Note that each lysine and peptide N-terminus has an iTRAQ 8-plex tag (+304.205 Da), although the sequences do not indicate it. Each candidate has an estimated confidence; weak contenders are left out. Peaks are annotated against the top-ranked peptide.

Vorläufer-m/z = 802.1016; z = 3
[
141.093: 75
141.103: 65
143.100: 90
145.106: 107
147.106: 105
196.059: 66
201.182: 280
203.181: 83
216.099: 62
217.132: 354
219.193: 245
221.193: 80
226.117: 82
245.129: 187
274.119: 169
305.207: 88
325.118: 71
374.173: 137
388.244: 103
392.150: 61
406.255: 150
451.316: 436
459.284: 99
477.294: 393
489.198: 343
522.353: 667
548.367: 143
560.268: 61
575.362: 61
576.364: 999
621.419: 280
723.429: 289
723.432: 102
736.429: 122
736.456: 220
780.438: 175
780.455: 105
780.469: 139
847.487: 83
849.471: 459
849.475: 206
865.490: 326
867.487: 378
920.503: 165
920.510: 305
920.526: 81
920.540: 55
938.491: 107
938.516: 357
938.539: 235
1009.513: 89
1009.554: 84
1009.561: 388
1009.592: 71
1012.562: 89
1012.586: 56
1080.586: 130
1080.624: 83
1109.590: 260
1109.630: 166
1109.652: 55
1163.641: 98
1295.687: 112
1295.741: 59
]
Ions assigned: 451.32 (y1), 522.35 (y2), 621.42 (y3), 736.46 (y4), 865.49 (y5), 1012.56 (y6), 1109.63 (y7), 406.26 (b1), 477.29 (b2), 576.36 (b3), 723.43 (b4), 780.46 (b5), 867.49 (b6), 938.52 (b7), 1009.56 (b8), 1080.59 (b9), 1295.69 (b11), 847.49 (y5-H2O), 459.28 (b2-H2O), 849.48 (b6-H2O), 920.51 (b7-H2O), 1163.64 (b10-H2O), 548.37 (a3), 216.10 (internal TN), 217.13 (internal PF-CO), 245.13 (internal PF), 489.20 (internal PFED)
Proposed sequence: TAVFGSAAATNPFEDVAK
Confidence: very strong
Formula: C94[13C]14H170N26[15N]2O33 | Calculated mass: 2403.2895 Da | Intensity explained: 61% | Protein match: Formate dehydrogenase (TEU_06125, A0A097QTX9) | Protein's organism: Thermococcus eurythermalis | Order taken from the database: T10-N11

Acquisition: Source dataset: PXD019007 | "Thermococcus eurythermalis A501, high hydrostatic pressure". Sample species: Thermococcus eurythermalis. Sample conditions: strain: A501; material: cells; medium: Thermococcales rich medium; genome: CP008887-CP008888. Digestion protease: trypsin. Measured on TripleTOF 5600.